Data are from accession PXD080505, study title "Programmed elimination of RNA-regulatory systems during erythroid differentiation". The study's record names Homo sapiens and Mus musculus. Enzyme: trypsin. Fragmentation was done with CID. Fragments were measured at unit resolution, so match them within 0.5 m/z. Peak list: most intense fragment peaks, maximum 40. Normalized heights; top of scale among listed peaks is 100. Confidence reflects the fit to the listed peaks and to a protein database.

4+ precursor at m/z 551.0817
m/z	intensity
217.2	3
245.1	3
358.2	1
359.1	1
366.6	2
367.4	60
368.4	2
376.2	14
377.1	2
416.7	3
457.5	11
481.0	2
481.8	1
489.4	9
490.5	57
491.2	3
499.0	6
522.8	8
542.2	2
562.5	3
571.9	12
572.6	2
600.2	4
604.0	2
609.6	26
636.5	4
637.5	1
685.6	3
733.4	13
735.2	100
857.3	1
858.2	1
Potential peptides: {"(tmt)-HANSK(tmt)PFEVPFLK(tmt)": 0.99}
Molecular formula: C96[13C]12H168N21[15N]3O24; Precursor error: -0.0 ppm; Share of listed intensity explained: 91%; Species: Mus musculus; Measured neutral mass: 2200.298 Da
Fragment annotation:
y1+: 376.2
y2+: 489.4
y3+: 636.5
y4+: 733.4
y5++: 416.7
b5++: 499.0
b8++: 685.6
b8+++: 457.5
b9++: 735.2
b9+++: 490.5
b10+++: 522.8
b11+++: 571.9
b12+++: 609.6
b1+ or y4++: 367.4
y1+ 13C: 377.1
y3+ 13C: 637.5